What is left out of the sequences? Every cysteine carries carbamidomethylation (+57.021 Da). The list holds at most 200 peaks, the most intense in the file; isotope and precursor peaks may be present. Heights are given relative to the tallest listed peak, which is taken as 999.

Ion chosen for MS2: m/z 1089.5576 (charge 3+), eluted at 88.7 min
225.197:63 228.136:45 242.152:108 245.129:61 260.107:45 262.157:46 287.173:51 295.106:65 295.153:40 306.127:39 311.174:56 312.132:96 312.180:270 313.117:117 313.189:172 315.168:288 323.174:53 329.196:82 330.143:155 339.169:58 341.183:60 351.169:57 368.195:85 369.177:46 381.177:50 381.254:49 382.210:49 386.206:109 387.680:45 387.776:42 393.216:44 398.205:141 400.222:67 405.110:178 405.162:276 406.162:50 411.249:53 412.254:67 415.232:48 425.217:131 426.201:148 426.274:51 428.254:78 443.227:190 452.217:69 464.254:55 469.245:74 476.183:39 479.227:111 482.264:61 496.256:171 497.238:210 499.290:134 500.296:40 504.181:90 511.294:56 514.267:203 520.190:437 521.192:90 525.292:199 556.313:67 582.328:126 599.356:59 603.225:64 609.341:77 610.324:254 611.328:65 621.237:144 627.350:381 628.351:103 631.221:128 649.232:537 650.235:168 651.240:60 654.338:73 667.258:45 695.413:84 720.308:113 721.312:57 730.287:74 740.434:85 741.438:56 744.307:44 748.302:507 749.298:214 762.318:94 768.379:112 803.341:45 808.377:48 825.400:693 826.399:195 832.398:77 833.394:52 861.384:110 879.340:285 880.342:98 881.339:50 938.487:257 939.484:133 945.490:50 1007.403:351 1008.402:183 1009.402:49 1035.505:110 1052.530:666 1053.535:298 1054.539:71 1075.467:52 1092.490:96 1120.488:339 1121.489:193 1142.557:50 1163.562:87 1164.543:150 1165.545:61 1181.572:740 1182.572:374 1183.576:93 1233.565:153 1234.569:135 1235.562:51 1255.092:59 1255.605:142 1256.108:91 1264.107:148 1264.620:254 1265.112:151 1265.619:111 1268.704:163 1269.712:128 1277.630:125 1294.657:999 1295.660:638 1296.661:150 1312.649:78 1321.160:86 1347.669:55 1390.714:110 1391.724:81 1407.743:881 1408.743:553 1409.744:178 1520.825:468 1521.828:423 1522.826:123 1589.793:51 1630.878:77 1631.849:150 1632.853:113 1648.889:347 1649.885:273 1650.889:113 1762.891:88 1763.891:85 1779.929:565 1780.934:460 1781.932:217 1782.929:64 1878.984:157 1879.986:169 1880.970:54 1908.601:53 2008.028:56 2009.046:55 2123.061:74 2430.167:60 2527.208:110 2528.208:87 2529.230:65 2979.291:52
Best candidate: ALQSNIIPFCDEVMQLLLENLGNENVHR, probability 0.99
Calculated monoisotopic mass: 3265.6224 Da
Precursor mass error: +8.8 ppm
Bonds covered: 23 of 27
From protein: Importin subunit beta-1 (KPNB1, Q14974)
Taxon: Homo sapiens
Order not fixed by the main ion series: A1-Q3, F9-C10, H27-R28
Peak identities: 1294.657 -> y11+ | 1407.743 -> y12+ | 1181.572 -> y10+ | 825.400 -> y7+ | 1052.530 -> y9+ | 1295.660 -> y11+ M+1 | 1779.929 -> y15+ | 1408.743 -> y12+ M+1 | 649.232 -> int. PFCDE | 748.302 -> int. PFCDEV | 1520.825 -> y13+ | 1780.934 -> y15+ M+1 | 520.190 -> int. PFCD | 1521.828 -> y13+ M+1 | 627.350 -> b6+ | 1182.572 -> y10+ M+1 | 1648.889 -> y14+ | 1053.535 -> y9+ M+1 | 315.168 -> int. SNI | 405.162 -> int. PFC | 1649.885 -> y14+ M+1 | 312.180 -> y2+ | 938.487 -> y8+ | 610.324 -> b6-NH3+ | 1781.932 -> y15+ M+2 | 749.298 -> int. PFCDEV M+1 | 497.238 -> b5-NH3+ | 514.267 -> b5+ | 525.292 -> y4+ | 826.399 -> y7+ M+1 | 443.227 -> int. LQSN | 1409.744 -> y12+ M+2 | 405.110 -> int. CDE | 313.189 -> b3+ | 496.256 -> b5-H2O+ | 1879.986 -> y16+ M+1 | 650.235 -> int. PFCDE M+1 | 1878.984 -> y16+ | 330.143 -> int. QSN | 1296.661 -> y11+ M+2 | 1164.543 -> y10-NH3+ | 1631.849 -> y14-NH3+ | 1264.107 -> y21++ | 1255.605 -> y21-NH3++ | 939.484 -> y8+ M+1 | 1277.630 -> y11-NH3+ | 1522.826 -> y13+ M+2 | 1650.889 -> y14+ M+2 | 1632.853 -> y14-NH3+ M+1 | 768.379 -> y6+ | 1390.714 -> y12-NH3+ | 1035.505 -> y9-NH3+ | 2527.208 -> y21+ | 242.152 -> int. LQ | 628.351 -> b6+ M+1 | 312.132 -> int. QSN-H2O | 1183.576 -> y10+ M+2 | 1256.108 -> y21-NH3++ M+1 | 504.181 -> int. CDEV | 521.192 -> int. PFCD M+1 | 1762.891 -> y15-NH3+ | 2528.208 -> y21+ M+1 | 1163.562 -> y10-H2O+ | 1763.891 -> y15-NH3+ M+1 | 740.434 -> b7+ | 1391.724 -> y12-NH3+ M+1 | 428.254 -> int. SNII | 1630.878 -> y14-H2O+ | 609.341 -> b6-H2O+ | 2123.061 -> y18+ | 654.338 -> y5+ | 1054.539 -> y9+ M+2 | 400.222 -> b4+ | 2529.230 -> y21+ M+2 | 611.328 -> b6-NH3+ M+1 | 1782.929 -> y15+ M+3 | 1165.545 -> y10-NH3+ M+1 | 245.129 -> int. PF | 651.240 -> int. PFCDE M+2 | 2430.167 -> y20+ | 599.356 -> a6+ | 2008.028 -> y17+ | 741.438 -> b7+ M+1 | 2009.046 -> y17+ M+1 | 411.249 -> y3+ | 1589.793 -> y27-NH3++ | 406.162 -> int. PFC M+1 | 382.210 -> b4-H2O+ | 808.377 -> y7-NH3+ | 228.136 -> int. NI | 260.107 -> int. MQ | 295.153 -> y2-NH3+

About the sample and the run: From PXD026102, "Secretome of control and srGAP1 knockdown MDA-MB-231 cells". Taxon: Homo sapiens. Sample conditions: strain: MDA-MB-231; material: conditioned medium (secretome); health: breast cancer; time: 48 h conditioning. Protease for the digest: trypsin. MS/MS acquired on Q Exactive HF.